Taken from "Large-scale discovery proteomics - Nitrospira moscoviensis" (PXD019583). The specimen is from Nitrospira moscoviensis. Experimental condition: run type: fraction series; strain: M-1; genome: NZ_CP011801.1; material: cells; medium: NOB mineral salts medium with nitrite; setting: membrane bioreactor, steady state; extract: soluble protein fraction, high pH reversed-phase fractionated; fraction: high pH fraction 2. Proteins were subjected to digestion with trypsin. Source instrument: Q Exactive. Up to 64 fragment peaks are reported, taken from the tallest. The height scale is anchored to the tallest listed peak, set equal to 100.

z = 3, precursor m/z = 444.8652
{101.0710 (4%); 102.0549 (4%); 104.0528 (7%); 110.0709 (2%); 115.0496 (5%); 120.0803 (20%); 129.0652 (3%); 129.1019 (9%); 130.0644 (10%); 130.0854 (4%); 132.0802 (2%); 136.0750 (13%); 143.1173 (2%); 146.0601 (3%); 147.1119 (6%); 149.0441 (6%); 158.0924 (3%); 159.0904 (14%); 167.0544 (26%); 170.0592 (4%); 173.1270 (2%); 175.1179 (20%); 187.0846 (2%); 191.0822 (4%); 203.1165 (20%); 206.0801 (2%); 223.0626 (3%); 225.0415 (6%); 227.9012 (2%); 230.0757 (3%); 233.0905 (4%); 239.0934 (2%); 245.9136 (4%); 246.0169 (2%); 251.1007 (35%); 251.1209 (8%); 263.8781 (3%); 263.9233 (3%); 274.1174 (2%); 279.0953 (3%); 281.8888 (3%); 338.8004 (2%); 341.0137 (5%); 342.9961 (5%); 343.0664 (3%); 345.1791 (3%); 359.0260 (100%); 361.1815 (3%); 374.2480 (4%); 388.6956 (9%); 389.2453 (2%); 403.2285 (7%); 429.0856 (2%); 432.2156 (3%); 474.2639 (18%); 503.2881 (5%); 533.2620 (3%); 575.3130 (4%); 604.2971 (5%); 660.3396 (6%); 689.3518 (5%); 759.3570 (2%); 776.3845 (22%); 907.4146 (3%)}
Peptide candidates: {"DYFMSGEEAKR": "very strong"}
Modified residues: none; Share of listed intensity explained: 32%; Backbone bonds with an ion: 7 of 10; Organism: Nitrospira moscoviensis; Measured neutral mass: 1331.574 Da
Ions assigned: 102.0549 (imm. E); 104.0528 (imm. M); 120.0803 (imm. F); 136.0750 (imm. Y); 158.0924 (y1-NH3); 175.1179 (y1); 251.1007 (a2); 279.0953 (b2); 345.1791 (y6++); 374.2480 (y3); 388.6956 (y7++); 503.2881 (y4); 689.3518 (y6); 759.3570 (y7-NH3); 776.3845 (y7); 907.4146 (y8)
Looks chimeric with: GGDWALDR (2+), giving 115.0496 (b2); 230.0757 (b3); 403.2285 (y3); 474.2639 (y4); 660.3396 (y5)